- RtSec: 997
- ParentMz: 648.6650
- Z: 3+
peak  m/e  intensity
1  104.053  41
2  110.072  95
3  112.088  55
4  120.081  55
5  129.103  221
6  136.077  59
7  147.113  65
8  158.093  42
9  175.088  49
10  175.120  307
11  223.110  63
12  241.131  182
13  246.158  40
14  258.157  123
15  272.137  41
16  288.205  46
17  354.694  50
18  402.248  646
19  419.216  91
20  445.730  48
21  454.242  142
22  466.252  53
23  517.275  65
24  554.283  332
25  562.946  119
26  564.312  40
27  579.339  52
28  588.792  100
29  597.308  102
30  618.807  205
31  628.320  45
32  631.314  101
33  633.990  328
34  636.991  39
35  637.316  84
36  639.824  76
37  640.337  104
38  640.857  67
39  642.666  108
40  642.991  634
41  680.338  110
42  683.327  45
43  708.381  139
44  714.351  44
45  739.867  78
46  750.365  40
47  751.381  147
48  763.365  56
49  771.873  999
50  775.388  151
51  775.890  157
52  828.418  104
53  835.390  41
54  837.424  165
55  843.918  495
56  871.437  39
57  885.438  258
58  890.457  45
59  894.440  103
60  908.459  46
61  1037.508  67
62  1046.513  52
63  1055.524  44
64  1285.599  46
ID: TRHAIEEAERAYDLNR (confident)
Molecular formula: C81H130N28O28
Monoisotopic mass: 1942.9609 Da
Precursor error: +6.3 ppm
Explained intensity: 79%
Backbone bonds with an ion: 14 of 15
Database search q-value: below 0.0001
From protein: Chaperone protein ClpB (clpB, Q72AW6)
Position in protein: 487-502
Neutral mass: 1942.973 Da
Explained peaks: 175.120 = y1+; 402.248 = y3+; 517.275 = y4+; 680.338 = y5+; 751.381 = y6+; 454.242 = y7++; 554.283 = y9++; 618.807 = y10++; 683.327 = y11++; 739.867 = y12++; 775.388 = y13++; 843.918 = y14++; 562.946 = y14+++; 258.157 = b2+; 466.252 = b4+; 579.339 = b5+; 708.381 = b6+; 354.694 = b6++; 837.424 = b7+; 419.216 = b7++; 908.459 = b8+; 1037.508 = b9+; 597.308 = b10++; 714.351 = b12++; 771.873 = b13++; 828.418 = b14++; 885.438 = b15++; 158.093 = y1-NH3+; 272.137 = y2-NH3+; 241.131 = b2-NH3+; 890.457 = b8-H2O+; 445.730 = b8-H2O++; 588.792 = b10-NH3++; 763.365 = b13-NH3++; 642.666 = precursor-H2O+++; 642.991 = precursor-NH3+++; 110.072 = immonium H; 112.088 = immonium R-NH3; 136.077 = immonium Y; 775.890 = y13++ M+1

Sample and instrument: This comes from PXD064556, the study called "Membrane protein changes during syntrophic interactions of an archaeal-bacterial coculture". The study covers Nitratidesulfovibrio vulgaris str. Hildenborough and Methanococcus maripaludis S2. Sample conditions: material: whole cells; medium: CCMA medium, anaerobic, 37 °C; time: stationary phase. The proteins were cleaved with trypsin. Setup: Orbitrap Exploris 480, HCD.